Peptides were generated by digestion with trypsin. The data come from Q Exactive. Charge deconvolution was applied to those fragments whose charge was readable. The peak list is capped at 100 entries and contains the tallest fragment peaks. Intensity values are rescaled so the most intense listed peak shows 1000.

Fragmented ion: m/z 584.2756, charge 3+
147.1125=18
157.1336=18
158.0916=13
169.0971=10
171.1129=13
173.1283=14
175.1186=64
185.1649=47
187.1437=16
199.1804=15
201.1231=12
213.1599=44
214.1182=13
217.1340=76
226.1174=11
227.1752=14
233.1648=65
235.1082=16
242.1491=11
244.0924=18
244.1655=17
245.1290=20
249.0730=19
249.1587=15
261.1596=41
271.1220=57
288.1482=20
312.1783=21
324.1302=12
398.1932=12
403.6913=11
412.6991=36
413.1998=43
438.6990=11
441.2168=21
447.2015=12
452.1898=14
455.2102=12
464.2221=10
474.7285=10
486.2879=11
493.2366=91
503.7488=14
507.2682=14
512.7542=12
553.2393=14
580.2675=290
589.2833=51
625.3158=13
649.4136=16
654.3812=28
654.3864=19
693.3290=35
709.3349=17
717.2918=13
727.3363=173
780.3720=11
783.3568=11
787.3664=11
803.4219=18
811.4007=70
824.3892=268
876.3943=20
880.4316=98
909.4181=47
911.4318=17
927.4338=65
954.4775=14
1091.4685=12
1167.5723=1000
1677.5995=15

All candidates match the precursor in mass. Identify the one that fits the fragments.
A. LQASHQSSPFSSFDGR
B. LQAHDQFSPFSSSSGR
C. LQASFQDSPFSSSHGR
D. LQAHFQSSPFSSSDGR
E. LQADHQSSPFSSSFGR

Answer: B, LQAHDQFSPFSSSSGR.

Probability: 0.99
Labelled peaks:
y1-17 158.0916
y1 175.1186
b2 242.1491
int. AHD 324.1302
y8-18^2 403.6913
y8^2 412.6991
int. QAHD 452.1898
b8-18^2 455.2102
b8^2 464.2221
y5 493.2366
y6 580.2675
b6 693.3290
y7-18 709.3349
y7 727.3363
y8 824.3892
b8-18 909.4181
y9 911.4318
b8 927.4338